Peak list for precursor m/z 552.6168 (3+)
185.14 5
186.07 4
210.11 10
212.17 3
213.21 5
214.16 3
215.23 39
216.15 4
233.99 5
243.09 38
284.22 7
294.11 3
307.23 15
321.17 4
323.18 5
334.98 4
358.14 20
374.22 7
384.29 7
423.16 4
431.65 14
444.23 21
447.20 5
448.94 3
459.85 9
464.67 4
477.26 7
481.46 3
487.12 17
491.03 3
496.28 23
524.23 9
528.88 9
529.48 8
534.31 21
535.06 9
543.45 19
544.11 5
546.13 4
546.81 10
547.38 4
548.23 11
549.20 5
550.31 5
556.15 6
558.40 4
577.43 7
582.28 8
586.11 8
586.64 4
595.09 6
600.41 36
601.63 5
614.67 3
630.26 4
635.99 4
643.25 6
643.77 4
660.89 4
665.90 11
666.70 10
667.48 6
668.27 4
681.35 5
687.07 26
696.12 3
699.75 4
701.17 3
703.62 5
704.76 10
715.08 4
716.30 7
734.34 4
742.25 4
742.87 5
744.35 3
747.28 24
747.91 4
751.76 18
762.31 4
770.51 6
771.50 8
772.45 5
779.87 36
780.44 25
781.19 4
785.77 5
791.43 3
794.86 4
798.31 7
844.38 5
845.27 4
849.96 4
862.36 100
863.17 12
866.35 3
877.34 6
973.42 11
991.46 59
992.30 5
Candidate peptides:
* PGESGGDGLRPQIASSK	99%
PTMs: none | Chemical formula: C68H114N22O26 | Theoretical neutral mass: 1654.8275 Da | Mass error: +0.7 ppm | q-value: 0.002
Fragment matches: 321.17 -> y3 | 444.23 -> y8(2+) | 528.88 -> y10(2+) | 687.07 -> y14(2+) | 751.76 -> y15(2+) | 779.87 -> y16(2+) | 284.22 -> b3 | 243.09 -> b6(2+) | 600.41 -> b7 | 546.81 -> precursor-H2O(3+)

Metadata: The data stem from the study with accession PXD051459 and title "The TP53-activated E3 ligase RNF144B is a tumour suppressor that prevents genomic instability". The biological material was derived from Mus musculus. Sample details: material: oncogene-expressing (E1A, HRas G12V) mouse embryonic fibroblasts; genotype: control shRNA (Renilla); medium: DMEM with 10% FBS. Proteins were subjected to digestion with trypsin. Run on Orbitrap Eclipse, fragmented with HCD. MS2 resolution: low (0.5 m/z tolerance).